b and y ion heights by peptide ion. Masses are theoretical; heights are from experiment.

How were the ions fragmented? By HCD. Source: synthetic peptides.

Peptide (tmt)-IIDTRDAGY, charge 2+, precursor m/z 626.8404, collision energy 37
BEGIN PEAKS
910.427=11 y8+
797.342=5 y7+
682.315=100 y6+
672.413=7 b4+
581.268=3 y5+
571.365=87 b3+
536.303=2 b8++
507.793=2 b7++
472.274=12 b6++
456.338=14 b2+
414.761=3 b5++
343.254=22 b1+
310.140=1 y3+
239.103=10 y2+
182.081=9 y1+
END PEAKS

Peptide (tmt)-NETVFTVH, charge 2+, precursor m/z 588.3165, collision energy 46
BEGIN PEAKS
921.488=1 b6+
820.440=15 b5+
673.372=41 b4+
574.303=81 b3+
473.256=43 b2+
344.213=15 b1+
255.145=5 y2+
156.077=100 y1+
END PEAKS

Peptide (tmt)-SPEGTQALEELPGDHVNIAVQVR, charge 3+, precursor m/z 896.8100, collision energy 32
BEGIN PEAKS
1417.791=10 y13+
1384.716=22 b11+
1304.707=100 y12+
1271.632=43 b10+
1257.656=9 b22++
1207.654=15 y11+
1186.614=7 y22++
1142.589=20 b9+
1073.566=5 y20++
1059.039=6 b18++
1035.606=29 y9+
1013.547=21 b8+
1002.497=6 b17++
945.476=5 b16++
900.462=51 b7+
898.547=17 y8+
829.425=24 b6+
799.478=32 y7+
773.920=6 y14++
709.399=15 y13++
701.367=10 b5+
685.436=9 y6+
652.857=86 y12++
600.319=8 b4+
572.352=13 y5+
543.298=11 b3+
518.307=13 y9++
501.314=5 y4+
402.246=6 y3+
317.202=10 b1+
175.119=15 y1+
END PEAKS

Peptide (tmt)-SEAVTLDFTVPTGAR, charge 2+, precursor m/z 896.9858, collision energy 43
BEGIN PEAKS
1347.727=9 y13+
1193.625=10 b9+
1177.621=13 y11+
1076.573=9 y10+
945.509=54 b7+
848.462=84 y8+
830.482=24 b6+
717.398=36 b5+
701.394=9 y7+
616.350=58 b4+
600.346=13 y6+
517.282=88 b3+
501.278=41 y5+
446.245=100 b2+
317.202=51 b1+
303.178=12 y3+
246.156=9 y2+
175.119=81 y1+
END PEAKS

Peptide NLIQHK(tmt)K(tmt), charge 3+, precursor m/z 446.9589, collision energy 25
BEGIN PEAKS
606.336=3 b5+
556.371=81 y5++
499.829=100 y4++
482.301=7 b6++
435.800=79 y3++
376.276=24 y1+
367.270=25 y2++
341.218=21 b3+
228.134=38 b2+
END PEAKS